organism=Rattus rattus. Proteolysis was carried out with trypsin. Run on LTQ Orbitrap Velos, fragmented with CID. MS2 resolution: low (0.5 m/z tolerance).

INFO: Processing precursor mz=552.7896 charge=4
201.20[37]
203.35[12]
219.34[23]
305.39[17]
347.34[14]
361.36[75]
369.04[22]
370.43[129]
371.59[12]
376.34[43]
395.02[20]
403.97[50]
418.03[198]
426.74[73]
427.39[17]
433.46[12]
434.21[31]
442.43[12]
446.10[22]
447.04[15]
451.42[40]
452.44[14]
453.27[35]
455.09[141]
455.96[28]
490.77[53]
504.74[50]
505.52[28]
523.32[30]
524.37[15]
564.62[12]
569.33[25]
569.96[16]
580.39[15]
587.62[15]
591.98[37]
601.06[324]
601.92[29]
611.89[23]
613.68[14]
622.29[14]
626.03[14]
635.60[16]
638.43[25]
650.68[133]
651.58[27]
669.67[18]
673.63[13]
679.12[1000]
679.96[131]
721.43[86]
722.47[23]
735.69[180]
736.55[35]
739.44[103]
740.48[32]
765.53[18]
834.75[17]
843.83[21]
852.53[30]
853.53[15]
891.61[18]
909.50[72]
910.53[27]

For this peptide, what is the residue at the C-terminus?
R = arginine.

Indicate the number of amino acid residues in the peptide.
Residue count: 14.

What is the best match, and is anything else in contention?
[iTRAQ8plex]-AM[Oxidation]DTLGVEYGDK[iTRAQ8plex]ER
Conf.: 99%

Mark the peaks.
y5²⁺ (455.09), y7²⁺ (601.06), y8²⁺ (650.68), y9²⁺ (679.12), y10²⁺ (735.69), b1 (376.34), b2 (523.32), b3 (638.43), b4 (739.44), b4²⁺ (370.43), b5 (852.53), b6 (909.50), b8²⁺ (569.33), b4-H2O (721.43), b4-H2O M+1 (722.47), b4 M+1 (740.48), b5 M+1 (853.53), b6 M+1 (910.53)

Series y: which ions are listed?
y5, y7, y8, y9 and y10.

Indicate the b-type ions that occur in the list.
b1, b2, b3, b4, b5, b6 and b8.